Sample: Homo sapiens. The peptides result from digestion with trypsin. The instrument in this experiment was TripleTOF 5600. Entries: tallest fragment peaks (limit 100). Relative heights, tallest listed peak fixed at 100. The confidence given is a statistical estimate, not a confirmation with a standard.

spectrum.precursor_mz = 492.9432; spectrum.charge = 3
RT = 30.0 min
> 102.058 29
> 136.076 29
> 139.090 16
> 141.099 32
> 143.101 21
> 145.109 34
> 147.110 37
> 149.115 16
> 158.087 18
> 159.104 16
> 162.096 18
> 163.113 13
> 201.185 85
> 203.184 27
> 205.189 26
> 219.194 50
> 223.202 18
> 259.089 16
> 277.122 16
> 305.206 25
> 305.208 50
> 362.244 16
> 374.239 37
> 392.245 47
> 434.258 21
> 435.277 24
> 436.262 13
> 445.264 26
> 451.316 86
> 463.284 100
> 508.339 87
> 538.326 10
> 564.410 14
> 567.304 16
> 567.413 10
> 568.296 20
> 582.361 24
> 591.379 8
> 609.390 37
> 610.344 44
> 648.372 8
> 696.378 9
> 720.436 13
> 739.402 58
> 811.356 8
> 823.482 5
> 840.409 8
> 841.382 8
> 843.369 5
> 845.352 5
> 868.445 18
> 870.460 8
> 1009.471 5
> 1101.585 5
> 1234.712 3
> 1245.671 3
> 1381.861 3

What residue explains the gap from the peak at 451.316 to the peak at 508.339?
For a gap of 57.023, the match is glycine (G), with residue mass 57.021.

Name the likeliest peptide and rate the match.
[iTRAQ8plex]-SAFEETGK[iTRAQ8plex]
Certainty: near certain, 99%

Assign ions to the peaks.
392.245 [b1]; 445.264 [b2-H2O]; 451.316 [y1]; 463.284 [b2]; 508.339 [y2]; 582.361 [a3]; 591.379 [y3-H2O]; 609.390 [y3]; 610.344 [b3]; 739.402 [b4]; 868.445 [b5]

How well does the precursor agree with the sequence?
We calculate m/z 492.9433, so the error is -0.2 ppm.

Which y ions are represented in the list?
y1, y2 and y3.